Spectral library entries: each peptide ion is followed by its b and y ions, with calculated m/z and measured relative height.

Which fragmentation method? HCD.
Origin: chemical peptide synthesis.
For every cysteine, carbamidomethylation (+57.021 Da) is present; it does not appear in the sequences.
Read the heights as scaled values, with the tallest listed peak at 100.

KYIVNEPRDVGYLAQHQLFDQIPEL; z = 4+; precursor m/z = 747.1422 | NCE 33
132.10 4 y1+
261.14 5 y2+
292.17 5 b2+
358.20 100 y3+
405.25 4 b3+
471.28 2 y4+
504.32 3 b4+
558.30 1 b9++
628.66 2 b16+++
671.35 12 b17+++
709.04 10 b18+++
717.87 2 b12++
747.40 9 b6+
758.07 4 b19+++
774.41 2 b13++
796.41 19 b20+++
809.93 2 b14++
839.10 14 b21+++
861.44 2 y7+
873.96 3 b15++
942.49 6 b16++
1006.52 6 b17++
1063.06 3 b18++
1136.60 2 b19++
1194.11 7 b20++
1258.14 8 b21++

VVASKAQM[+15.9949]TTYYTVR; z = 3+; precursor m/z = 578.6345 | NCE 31
175.12 19 y1+
199.14 42 b2+
270.18 3 b3+
274.19 4 y2+
357.21 1 b4+
375.24 16 y3+
517.27 4 b10++
525.75 2 y8++
538.30 25 y4+
589.78 1 y9++
598.80 1 b11++
680.33 4 b12++
689.35 20 y11++
701.36 29 y5+
732.86 24 y12++
768.38 100 y13++
802.41 17 y6+
817.91 18 y14++
903.46 20 y7+
1033.53 1 b10+
1050.49 9 y8+
1178.55 11 y9+
1249.59 14 y10+

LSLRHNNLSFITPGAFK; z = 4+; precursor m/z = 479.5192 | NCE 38
147.11 28 y1+
183.11 4 y3++
201.12 12 b2+
260.15 43 y5++
294.18 33 y2+
361.21 13 b6++
365.22 11 y3+
418.23 100 b7++
422.24 37 y4+
466.26 5 b12+++
470.31 7 b4+
474.77 40 b8++
518.29 61 b9++
519.29 84 y5+
591.82 12 b10++
607.37 12 b5+
620.34 13 y6+
648.36 3 b11++
721.41 9 b6+
723.38 3 y13++
835.45 15 b7+
948.54 3 b8+
1035.57 8 b9+
1182.64 7 b10+

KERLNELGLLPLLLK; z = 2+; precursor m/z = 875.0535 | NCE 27
147.11 13 y1+
260.20 31 y2+
373.28 19 y3+
414.25 3 b3+
527.31 10 b9++
583.42 66 y5+
583.85 28 b10++
632.37 28 b11++
688.92 76 b12++
696.50 10 y6+
745.46 100 b13++
746.48 16 y13++
770.42 9 b6+
802.00 88 b14++
811.01 13 y14++
883.50 7 b7+
940.52 3 b8+
979.69 6 y9+
1053.61 13 b9+
1166.69 60 b10+
1376.83 11 b12+
1489.91 7 b13+

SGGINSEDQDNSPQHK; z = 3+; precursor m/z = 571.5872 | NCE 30
145.06 22 b2+
147.11 7 y1+
202.08 40 b3+
255.15 2 y4++
284.17 12 y2+
298.66 2 y5++
315.17 10 b4+
355.68 3 y6++
413.20 2 y7++
429.21 3 b5+
477.23 5 y8++
509.28 28 y4+
534.74 14 y9++
596.32 14 y5+
599.26 15 y10++
642.78 46 y11++
699.80 100 y12++
710.36 15 y6+
756.34 10 y13++
784.85 19 y14++
813.36 11 y15++
825.38 18 y7+
953.44 8 y8+
1068.47 16 y9+
1197.51 4 y10+
1284.55 3 y11+

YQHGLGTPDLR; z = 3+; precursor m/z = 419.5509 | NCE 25
175.12 5 y1+
250.65 100 y4++
288.20 91 y2+
292.13 5 b2+
300.15 1 b5++
301.17 5 y5++
328.66 2 b6++
379.19 5 b7++
403.23 26 y3+
429.19 6 b3+
483.26 4 y9++
486.21 5 b4+
500.28 93 y4+
599.29 8 b5+
601.33 4 y5+
656.32 15 b6+
658.35 8 y6+
757.36 8 b7+

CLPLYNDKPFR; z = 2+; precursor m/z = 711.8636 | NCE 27
175.12 4 y1+
274.12 18 b2+
371.17 4 b3+
419.24 7 y3+
470.24 3 y7++
484.26 1 b4+
526.78 1 y8++
547.34 11 y4+
575.31 100 y9++
631.85 1 y10++
647.32 3 b5+
662.36 2 y5+
776.40 8 y6+
876.39 2 b7+
939.47 11 y7+
1052.55 3 y8+
1149.61 56 y9+